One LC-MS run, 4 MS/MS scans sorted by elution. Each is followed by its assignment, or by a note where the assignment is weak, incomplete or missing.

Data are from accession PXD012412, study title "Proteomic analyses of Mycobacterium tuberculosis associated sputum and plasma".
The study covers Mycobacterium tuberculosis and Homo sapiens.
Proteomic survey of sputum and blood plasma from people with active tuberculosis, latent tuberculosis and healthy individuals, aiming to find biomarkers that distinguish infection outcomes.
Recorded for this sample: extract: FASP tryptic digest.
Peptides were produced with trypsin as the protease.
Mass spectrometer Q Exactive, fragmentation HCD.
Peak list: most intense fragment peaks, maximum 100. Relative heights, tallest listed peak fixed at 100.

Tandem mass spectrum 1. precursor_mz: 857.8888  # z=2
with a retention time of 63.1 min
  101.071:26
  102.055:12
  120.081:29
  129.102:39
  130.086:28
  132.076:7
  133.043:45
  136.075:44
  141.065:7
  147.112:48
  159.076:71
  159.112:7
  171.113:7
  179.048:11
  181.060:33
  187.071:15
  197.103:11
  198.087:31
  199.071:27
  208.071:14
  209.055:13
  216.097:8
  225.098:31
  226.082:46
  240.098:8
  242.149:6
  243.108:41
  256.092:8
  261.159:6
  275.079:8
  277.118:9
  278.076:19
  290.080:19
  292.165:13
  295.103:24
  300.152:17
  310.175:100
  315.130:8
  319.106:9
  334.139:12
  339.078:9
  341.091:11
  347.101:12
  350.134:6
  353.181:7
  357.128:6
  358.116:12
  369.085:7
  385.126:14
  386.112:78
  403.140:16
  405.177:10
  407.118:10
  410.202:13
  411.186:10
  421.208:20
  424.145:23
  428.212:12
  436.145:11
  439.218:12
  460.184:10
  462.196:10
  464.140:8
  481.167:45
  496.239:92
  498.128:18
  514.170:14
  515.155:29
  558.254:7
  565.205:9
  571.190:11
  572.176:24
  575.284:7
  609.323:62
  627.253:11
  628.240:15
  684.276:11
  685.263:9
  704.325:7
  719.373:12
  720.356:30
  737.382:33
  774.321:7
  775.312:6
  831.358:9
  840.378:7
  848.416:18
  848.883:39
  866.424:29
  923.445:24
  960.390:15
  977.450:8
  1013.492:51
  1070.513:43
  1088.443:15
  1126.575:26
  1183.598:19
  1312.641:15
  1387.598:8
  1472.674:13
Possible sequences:
* QNC[Carbamidomethyl]ELFE[Carbamidomethyl]QLGEYK: 60%
* QNC[Carbamidomethyl]E[Carbamidomethyl]LFEQLGEYK: 10%
These differ only in where the modification sits.
Peak labels (best match): 101.07: a1 | 102.06: E immonium | 120.08: F immonium | 129.10: y1-H2O | 130.09: y1-NH3 | 133.04: C(cam) immonium | 136.08: Y immonium | 147.11: y1 | 159.08: internal GE-CO | 171.11: internal LG | 187.07: internal GE | 225.10: b2-H2O | 226.08: b2-NH3 | 242.15: internal QL | 243.11: b2 | 261.16: internal LF | 275.08: internal NC[Carbamidomethyl] | 290.08: internal C[Carbamidomethyl]E | 292.17: y2-H2O | 310.18: y2 | 315.13: internal E[Carbamidomethyl]Q | 334.14: internal FE[Carbamidomethyl] | 350.13: internal GEY | 385.13: b3-H2O | 386.11: b3-NH3 | 403.14: b3 | 410.20: internal E[Carbamidomethyl]QL-H2O | 421.21: y3-H2O | 428.21: internal E[Carbamidomethyl]QL | 439.22: y3 | 462.20: internal FE[Carbamidomethyl]Q | 496.24: y4 | 514.17: b4-H2O | 515.16: b4-NH3 | 575.28: internal LFE[Carbamidomethyl]Q | 609.32: y5 | 627.25: b5-H2O | 628.24: b5-NH3 | 719.37: y6-H2O | 720.36: y6-NH3 | 737.38: y6 | 774.32: b6-H2O | 775.31: b6-NH3 | 848.88: parent-H2O++ | 923.45: y7 | 960.39: b7-H2O | 1070.51: y8 | 1088.44: b8-H2O | 1183.60: y9 | 1312.64: y10 | 1387.60: b11-H2O | 1472.67: y11

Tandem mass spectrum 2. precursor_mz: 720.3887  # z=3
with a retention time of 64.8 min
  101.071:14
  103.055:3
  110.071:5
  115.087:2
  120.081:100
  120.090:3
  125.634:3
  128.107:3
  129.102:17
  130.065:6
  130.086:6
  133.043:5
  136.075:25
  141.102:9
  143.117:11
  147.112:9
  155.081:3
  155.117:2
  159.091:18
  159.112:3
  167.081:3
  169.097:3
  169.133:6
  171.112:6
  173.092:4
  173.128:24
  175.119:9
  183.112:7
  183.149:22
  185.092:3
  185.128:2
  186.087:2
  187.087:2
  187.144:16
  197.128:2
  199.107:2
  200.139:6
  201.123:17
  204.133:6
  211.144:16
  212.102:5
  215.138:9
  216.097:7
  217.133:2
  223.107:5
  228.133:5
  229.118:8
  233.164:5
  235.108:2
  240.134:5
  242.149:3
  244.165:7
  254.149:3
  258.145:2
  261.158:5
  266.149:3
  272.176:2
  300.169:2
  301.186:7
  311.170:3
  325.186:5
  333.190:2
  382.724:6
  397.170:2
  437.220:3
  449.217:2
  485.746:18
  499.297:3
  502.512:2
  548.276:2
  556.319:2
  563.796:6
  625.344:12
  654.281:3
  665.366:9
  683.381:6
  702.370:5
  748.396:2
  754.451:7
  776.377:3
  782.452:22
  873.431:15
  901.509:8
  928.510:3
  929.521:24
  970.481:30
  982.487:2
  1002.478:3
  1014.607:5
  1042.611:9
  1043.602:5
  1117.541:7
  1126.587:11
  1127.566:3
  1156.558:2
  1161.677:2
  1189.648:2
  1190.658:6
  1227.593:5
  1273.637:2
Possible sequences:
* RTVAAPSVFIFPPSDE[Carbamidomethyl]QLK: 55%
* RTVAAPSVFIFPPSD[Carbamidomethyl]EQLK: 15%
These differ only in where the modification sits.
Peak labels (best match): 101.07: Q immonium | 120.08: F immonium | 129.10: y1-H2O | 130.09: y1-NH3 | 147.11: y1 | 240.13: internal AAP | 242.15: internal VAA | 333.19: b7-H2O++ | 382.72: b8-H2O++ | 397.17: internal PPSD | 437.22: y7++ | 485.75: y8++ | 499.30: b5 | 665.37: b7-H2O | 683.38: b7 | 754.45: a8 | 776.38: y6 | 782.45: b8 | 873.43: y7 | 929.52: b9 | 970.48: y8 | 1014.61: a10 | 1042.61: b10 | 1117.54: y9

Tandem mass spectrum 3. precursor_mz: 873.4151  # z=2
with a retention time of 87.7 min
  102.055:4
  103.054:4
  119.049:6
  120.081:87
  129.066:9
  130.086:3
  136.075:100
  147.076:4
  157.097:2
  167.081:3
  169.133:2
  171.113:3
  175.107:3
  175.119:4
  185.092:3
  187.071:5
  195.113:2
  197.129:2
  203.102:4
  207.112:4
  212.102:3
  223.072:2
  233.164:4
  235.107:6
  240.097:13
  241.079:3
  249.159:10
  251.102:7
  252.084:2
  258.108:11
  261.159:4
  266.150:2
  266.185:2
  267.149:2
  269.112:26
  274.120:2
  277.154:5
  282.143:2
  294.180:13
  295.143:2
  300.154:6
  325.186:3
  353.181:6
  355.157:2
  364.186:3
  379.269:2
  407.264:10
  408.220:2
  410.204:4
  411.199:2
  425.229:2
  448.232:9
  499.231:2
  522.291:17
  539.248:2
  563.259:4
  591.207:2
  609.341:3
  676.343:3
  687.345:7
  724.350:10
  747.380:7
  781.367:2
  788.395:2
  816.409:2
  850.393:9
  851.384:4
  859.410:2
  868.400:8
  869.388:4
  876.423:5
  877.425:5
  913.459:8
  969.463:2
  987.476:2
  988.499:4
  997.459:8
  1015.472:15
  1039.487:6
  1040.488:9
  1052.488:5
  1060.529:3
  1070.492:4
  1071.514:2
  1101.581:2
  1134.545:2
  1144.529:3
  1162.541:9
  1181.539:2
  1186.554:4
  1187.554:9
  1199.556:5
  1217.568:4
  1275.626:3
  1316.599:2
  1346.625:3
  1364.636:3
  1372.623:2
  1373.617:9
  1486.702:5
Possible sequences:
* TTPPVLDSDGSFFLYS: 85%
Modified residues: none
Monoisotopic mass: 1744.8196 Da
Peptide ends: one end was not made by the enzyme
Peak labels: 120.08: F immonium | 136.08: Y immonium | 169.13: internal PV-CO | 175.11: a2 | 185.09: b2-H2O | 195.11: internal PP | 197.13: internal PV | 203.10: b2 | 207.11: internal SF-CO | 233.16: internal FL-CO | 235.11: internal SF | 249.16: internal LY-CO | 251.10: y2-H2O | 261.16: internal FL | 267.15: internal FF-CO | 269.11: y2 | 277.15: internal LY | 282.14: b3-H2O | 294.18: internal PPV | 295.14: internal FF | 300.15: b3 | 364.19: y3-H2O | 407.26: internal PPVL | 522.29: internal PPVLD | 1052.49: b11-H2O | 1070.49: b11 | 1199.56: b12-H2O | 1217.57: b12 | 1346.63: b13-H2O | 1364.64: b13

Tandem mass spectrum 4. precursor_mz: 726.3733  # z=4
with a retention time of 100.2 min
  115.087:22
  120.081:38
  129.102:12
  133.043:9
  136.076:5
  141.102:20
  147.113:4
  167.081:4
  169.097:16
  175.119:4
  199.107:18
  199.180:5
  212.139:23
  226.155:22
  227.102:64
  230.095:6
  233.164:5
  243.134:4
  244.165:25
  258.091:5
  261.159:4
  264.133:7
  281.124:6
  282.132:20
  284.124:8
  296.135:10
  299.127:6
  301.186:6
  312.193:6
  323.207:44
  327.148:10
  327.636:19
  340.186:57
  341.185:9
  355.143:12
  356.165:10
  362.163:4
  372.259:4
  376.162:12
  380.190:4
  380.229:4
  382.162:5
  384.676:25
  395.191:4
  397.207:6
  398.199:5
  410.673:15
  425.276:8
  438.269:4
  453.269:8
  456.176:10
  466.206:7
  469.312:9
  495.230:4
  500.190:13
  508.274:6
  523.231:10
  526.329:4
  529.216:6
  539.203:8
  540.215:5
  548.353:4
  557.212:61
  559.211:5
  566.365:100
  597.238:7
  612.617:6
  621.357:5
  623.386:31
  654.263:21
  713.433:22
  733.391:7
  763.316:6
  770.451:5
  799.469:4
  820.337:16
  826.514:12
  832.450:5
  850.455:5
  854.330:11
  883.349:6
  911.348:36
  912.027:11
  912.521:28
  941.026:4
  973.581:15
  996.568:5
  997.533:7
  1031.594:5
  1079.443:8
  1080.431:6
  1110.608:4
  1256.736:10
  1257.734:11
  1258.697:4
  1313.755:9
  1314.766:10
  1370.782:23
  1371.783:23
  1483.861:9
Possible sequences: none found